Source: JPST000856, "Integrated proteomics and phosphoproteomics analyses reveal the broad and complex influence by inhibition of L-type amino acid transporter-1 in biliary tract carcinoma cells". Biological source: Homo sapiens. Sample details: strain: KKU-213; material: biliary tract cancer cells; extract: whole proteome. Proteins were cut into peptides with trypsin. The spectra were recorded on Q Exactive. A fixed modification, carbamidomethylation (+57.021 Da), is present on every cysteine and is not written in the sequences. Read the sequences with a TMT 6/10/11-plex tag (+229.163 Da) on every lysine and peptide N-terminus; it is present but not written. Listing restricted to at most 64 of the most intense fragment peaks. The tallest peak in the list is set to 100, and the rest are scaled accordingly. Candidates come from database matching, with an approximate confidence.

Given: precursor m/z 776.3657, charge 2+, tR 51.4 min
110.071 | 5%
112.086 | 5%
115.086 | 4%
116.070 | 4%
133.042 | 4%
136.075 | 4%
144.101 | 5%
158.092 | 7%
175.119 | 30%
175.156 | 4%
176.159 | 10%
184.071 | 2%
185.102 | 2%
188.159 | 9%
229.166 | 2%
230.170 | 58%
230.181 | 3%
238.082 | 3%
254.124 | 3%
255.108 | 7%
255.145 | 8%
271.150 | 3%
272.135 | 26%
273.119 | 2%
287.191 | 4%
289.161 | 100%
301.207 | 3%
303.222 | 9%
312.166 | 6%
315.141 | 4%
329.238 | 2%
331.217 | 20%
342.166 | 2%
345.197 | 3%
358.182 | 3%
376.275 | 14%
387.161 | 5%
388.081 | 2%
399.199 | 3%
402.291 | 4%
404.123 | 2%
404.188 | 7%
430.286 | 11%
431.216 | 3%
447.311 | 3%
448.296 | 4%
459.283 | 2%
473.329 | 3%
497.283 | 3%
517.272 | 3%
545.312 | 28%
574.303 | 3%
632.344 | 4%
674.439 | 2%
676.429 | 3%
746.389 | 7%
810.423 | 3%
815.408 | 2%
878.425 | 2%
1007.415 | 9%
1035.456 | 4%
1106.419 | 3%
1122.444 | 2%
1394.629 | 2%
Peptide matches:
1. TVN[Deamidated]SNCEIN[Deamidated]NR | almost certain, 99%
Molecular formula: C58[13C]4H103N18[15N]O25S
Theoretical neutral mass: 1550.7198 Da
Explained intensity: 68%
Backbone bonds with an ion: 9 of 10
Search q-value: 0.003
Source protein: Pericentriolar material 1 protein (PCM1, Q15154)
Protein positions: 577-587
Order taken from the database: C6-E7
Peak annotations: 289.161: y2, 230.170: whole tag, 175.119: y1, 545.312: b3, 272.135: y2-NH3, 331.217: b1, 430.286: b2, 303.222: a1, 1007.415: y8, 158.092: y1-NH3, 746.389: b5, 404.188: y3, 112.086: imm. R-NH3, 387.161: y3-NH3, 402.291: a2, 632.344: b4, 133.042: imm. C(cam), 1035.456: b7, 517.272: y4, 271.150: y2-H2O, 1122.444: y9, 404.123: internal NCE